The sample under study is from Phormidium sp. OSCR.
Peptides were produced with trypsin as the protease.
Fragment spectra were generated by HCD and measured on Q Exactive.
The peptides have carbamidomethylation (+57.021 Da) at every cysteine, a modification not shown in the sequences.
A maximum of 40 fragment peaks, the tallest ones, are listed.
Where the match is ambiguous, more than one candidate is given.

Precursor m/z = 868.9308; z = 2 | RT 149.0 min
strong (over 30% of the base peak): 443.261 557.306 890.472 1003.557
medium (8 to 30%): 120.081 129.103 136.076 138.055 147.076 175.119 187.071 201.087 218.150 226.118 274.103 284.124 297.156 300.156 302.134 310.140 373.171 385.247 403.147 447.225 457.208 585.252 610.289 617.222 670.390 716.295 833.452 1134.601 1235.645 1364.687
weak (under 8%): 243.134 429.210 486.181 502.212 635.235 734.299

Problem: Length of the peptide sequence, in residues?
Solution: It contains 16 residues.

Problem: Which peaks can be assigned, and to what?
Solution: 218.15 (y2 +AK), 443.26 (y4 +PQ), 557.31 (y5 +N), 670.39 (y6 +I), 833.45 (y7 +Y), 890.47 (y8 +G), 1003.56 (y9 +L), 1134.60 (y10 +M), 1235.65 (y11 +T), 1364.69 (y12 +E), 302.13 (b3 +VSD), 373.17 (b4 +A), 502.21 (b5 +E), 734.30 (b7 +TM), 129.10 (y1-H2O), 284.12 (b3-H2O), 585.25 (b6-H2O), 716.30 (b7-H2O), 187.07 (internal DA), 201.09 (internal AE), 226.12 (internal PQ), 274.10 (internal SDA), 297.16 (internal PQA), 403.15 (internal SDAE), 136.08 (Y immonium)

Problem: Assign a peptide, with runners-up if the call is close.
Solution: VSDAETMLGYINPQAK (prob. 99%)

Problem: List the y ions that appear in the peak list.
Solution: y2, y4, y5, y6, y7, y8, y9, y10, y11 and y12.

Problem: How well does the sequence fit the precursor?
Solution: Calculated m/z: 868.9298; error: +1.1 ppm.

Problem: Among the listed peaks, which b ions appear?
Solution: b3, b4, b5 and b7.

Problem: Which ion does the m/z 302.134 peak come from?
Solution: Peak m/z 302.134 -> b3: the first 3 residues (VSD), charge 1+.